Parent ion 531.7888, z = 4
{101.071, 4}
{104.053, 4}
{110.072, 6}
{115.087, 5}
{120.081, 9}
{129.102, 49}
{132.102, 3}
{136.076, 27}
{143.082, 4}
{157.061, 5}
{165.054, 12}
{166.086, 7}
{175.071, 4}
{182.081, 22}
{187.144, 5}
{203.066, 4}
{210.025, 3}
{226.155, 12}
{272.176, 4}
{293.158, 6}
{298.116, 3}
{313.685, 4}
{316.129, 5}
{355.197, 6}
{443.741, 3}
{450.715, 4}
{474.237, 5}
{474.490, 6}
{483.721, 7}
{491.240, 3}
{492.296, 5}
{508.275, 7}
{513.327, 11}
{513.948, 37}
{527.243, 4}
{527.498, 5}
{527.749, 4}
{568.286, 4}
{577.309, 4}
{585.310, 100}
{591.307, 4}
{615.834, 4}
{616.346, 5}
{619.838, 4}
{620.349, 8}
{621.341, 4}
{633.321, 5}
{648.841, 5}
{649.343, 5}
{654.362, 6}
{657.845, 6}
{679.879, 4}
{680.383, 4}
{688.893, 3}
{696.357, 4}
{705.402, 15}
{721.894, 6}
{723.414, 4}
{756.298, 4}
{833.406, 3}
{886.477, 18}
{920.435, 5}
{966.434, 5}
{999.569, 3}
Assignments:
| m/z | ion |
|---|---|
| 182.08 | y1 |
| 633.32 | y5 |
| 886.48 | y7 |
| 443.74 | y7 2+ |
| 999.57 | y8 |
| 657.85 | y10 2+ |
| 721.89 | y11 2+ |
| 513.95 | y12 3+ |
| 585.31 | b5 |
| 293.16 | b5 2+ |
| 619.84 | b10 2+ |
| 648.84 | y10-H2O 2+ |
| 568.29 | b5-NH3 |
| 226.16 | int(PK) |
| 298.12 | int(EW-H2O) |
| 316.13 | int(EW) |
| 355.20 | int(PKE) |
| 577.31 | int(PRPPE) |
| 654.36 | int(PKEWI) |
| 705.40 | int(PRPPEK) |
| 101.07 | Imm-Q |
| 136.08 | Imm-Y |
| 649.34 | y10-H2O 2+ iso1 |
Candidates, best first:
1. GQKRDPKEWIPRPPEKY: good
Calculated monoisotopic mass: 2123.1276 Da; Matched intensity: 55%; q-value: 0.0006; Source protein: Platelet-activating factor acetylhydrolase IB subunit beta (PAFAH1B1, P43034); Protein positions: 86-102; Precursor neutral mass: 2123.126 Da

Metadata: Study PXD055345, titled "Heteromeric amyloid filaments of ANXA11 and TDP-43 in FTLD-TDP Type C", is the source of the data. The sample analysed here came from Homo sapiens. Recorded for this sample: material: prefrontal cortex, sarkosyl-insoluble filament extract; clinical group: FTLD-TDP type C; extract: sarkosyl-insoluble, chymotrypsin digest; fraction: 2. Digest: chymotrypsin. Instrument = Q Exactive Plus; fragmentation = HCD.